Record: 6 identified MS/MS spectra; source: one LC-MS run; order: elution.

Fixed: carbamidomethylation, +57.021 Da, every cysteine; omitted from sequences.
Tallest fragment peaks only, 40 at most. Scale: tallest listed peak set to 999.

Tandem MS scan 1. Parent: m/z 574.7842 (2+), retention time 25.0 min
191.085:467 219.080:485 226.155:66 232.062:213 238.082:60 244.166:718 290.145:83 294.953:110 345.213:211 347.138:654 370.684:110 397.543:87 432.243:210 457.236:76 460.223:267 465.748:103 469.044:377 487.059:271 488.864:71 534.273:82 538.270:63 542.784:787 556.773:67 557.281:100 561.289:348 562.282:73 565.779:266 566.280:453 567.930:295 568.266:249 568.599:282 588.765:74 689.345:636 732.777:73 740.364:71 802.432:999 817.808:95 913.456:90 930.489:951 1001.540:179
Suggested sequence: M[+15.9949]AQLQESTPK, confident, 99%
Formula: C47H81N13O18S
Mass error: -0.4 ppm
Backbone bonds with an ion: 7 of 9
Marked peaks: 191.085 a2; 219.080 b2; 226.155 y2-H2O; 244.166 y2; 345.213 y3; 347.138 b3; 432.243 y4; 457.236 y8-NH3++; 460.223 b4; 465.748 y8++; 542.784 precursor-CH4SO++; 561.289 y5; 565.779 precursor-H2O++; 689.345 y6; 802.432 y7; 913.456 y8-NH3; 930.489 y8

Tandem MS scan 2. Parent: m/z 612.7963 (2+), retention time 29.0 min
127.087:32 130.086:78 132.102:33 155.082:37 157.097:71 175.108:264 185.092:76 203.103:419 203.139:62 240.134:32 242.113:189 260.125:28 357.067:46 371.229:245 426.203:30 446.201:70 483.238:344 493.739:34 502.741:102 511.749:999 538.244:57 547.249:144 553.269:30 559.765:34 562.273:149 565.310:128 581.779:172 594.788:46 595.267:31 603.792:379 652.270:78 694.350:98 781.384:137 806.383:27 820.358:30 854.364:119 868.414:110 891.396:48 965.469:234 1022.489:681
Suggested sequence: TTGPSSEGHPAAL, confident, 99%
Formula: C51H81N15O20
Mass error: -0.1 ppm
Backbone bonds with an ion: 10 of 12
Marked peaks: 127.087 internal-GP-CO; 132.102 y1; 155.082 internal-GP; 175.108 a2; 185.092 b2-H2O; 203.103 b2; 203.139 y2; 240.134 internal-PAA; 242.113 b3-H2O; 260.125 b3; 371.229 y4; 426.203 b5-H2O; 483.238 y10++; 502.741 y11-H2O++; 511.749 y11++; 538.244 b12-H2O++; 547.249 b12++; 553.269 y12-H2O++; 562.273 y12++; 565.310 y6; 603.792 precursor-H2O++; 694.350 y7; 781.384 y8; 854.364 b9; 868.414 y9; 965.469 y10; 1022.489 y11

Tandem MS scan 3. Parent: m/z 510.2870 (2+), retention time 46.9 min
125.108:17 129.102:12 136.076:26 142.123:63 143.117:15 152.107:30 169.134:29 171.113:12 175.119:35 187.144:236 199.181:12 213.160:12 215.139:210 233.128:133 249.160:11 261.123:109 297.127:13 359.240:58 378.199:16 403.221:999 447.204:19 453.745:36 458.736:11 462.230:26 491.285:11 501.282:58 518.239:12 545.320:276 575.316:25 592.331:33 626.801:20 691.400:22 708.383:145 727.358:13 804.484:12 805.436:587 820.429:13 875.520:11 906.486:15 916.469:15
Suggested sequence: LTPYWALR, confident, 99%
Formula: C50H74N12O11
Mass error: -0.5 ppm
Backbone bonds with an ion: 6 of 7
Marked peaks: 136.076 immonium Y; 175.119 y1; 187.144 a2; 215.139 b2; 233.128 internal-PY-CO; 261.123 internal-PY; 359.240 y3; 403.221 y6++; 447.204 internal-PYW; 453.745 y7++; 501.282 precursor-H2O++; 518.239 internal-PYWA; 545.320 y4; 708.383 y5; 805.436 y6; 906.486 y7

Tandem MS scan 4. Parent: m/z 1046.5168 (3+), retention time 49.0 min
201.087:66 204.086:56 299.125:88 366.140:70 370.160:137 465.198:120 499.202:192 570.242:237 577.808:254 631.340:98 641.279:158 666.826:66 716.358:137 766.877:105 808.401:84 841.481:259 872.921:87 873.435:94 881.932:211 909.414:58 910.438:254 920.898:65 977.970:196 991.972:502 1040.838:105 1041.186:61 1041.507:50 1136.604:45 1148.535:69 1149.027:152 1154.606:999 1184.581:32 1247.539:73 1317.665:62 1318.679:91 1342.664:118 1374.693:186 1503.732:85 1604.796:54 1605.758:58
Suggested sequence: AEVAEAAKPHLSEVTTEGYPSEPLGGLEQK, probable, 90%
Formula: C137H217N35O49
Mass error: -8.9 ppm
Backbone bonds with an ion: 9 of 29
Marked peaks: 201.087 b2; 577.808 y11++; 631.340 y6; 841.481 y8; 873.435 b17-H2O++; 1040.838 precursor-NH3+++; 1136.604 y11-H2O; 1154.606 y11; 1184.581 y22++; 1317.665 y12; 1318.679 y12 iso1; 1374.693 y13; 1503.732 y14; 1604.796 y15

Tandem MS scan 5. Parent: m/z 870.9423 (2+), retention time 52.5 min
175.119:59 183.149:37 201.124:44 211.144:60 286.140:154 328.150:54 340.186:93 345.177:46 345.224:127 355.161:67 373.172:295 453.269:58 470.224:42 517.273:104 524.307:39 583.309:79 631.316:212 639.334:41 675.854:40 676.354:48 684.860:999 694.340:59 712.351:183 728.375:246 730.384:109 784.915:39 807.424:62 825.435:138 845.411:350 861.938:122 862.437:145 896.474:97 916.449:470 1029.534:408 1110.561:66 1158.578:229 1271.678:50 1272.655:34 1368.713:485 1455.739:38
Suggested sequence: GDLSPLELADVNGDGLR, confident, 99%
Formula: C73H121N21O28
Mass error: +0.6 ppm
Backbone bonds with an ion: 13 of 16
Marked peaks: 175.119 y1; 183.149 internal-PL-CO; 201.124 internal-LS; 211.144 internal-PL; 286.140 b3; 340.186 internal-PLE; 345.177 a4; 345.224 y3; 355.161 b4-H2O; 373.172 b4; 453.269 internal-PLEL; 470.224 b5; 517.273 y5; 524.307 internal-PLELA; 583.309 b6; 631.316 y6; 639.334 internal-PLELAD; 675.854 y13-H2O++; 676.354 y13-H2O++ iso1; 684.860 y13++; 694.340 b7-H2O; 712.351 b7; 728.375 y14++; 730.384 y7; 784.915 y15++; 807.424 b8-H2O; 825.435 b8; 845.411 y8; 861.938 precursor-H2O++; 862.437 precursor-NH3++; 896.474 b9; 916.449 y9; 1029.534 y10; 1110.561 b11; 1158.578 y11; 1368.713 y13; 1455.739 y14

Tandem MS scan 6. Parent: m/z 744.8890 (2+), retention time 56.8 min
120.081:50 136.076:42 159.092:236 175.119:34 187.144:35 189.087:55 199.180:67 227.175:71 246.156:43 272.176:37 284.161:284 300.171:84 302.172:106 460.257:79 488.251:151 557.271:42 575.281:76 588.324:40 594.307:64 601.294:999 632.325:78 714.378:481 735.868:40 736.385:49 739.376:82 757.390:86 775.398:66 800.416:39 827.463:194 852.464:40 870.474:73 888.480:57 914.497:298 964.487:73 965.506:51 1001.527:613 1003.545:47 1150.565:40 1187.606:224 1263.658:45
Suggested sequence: STLWSSLLPEEAR, confident, 99%
Formula: C66H105N17O22
Mass error: +1.0 ppm
Backbone bonds with an ion: 9 of 12
Marked peaks: 159.092 immonium W; 175.119 y1; 189.087 b2; 199.180 internal-LL-CO; 227.175 internal-LL; 246.156 y2; 272.176 internal-LW-CO; 284.161 b3-H2O; 300.171 internal-LW; 302.172 b3; 460.257 a4; 488.251 b4; 557.271 b5-H2O; 575.281 b5; 594.307 y10++; 601.294 y5; 714.378 y6; 757.390 b7-H2O; 775.398 b7; 827.463 y7; 870.474 b8-H2O; 888.480 b8; 914.497 y8; 1001.527 y9; 1187.606 y10

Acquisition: Organism of origin: Homo sapiens. Method used for fragmentation: HCD.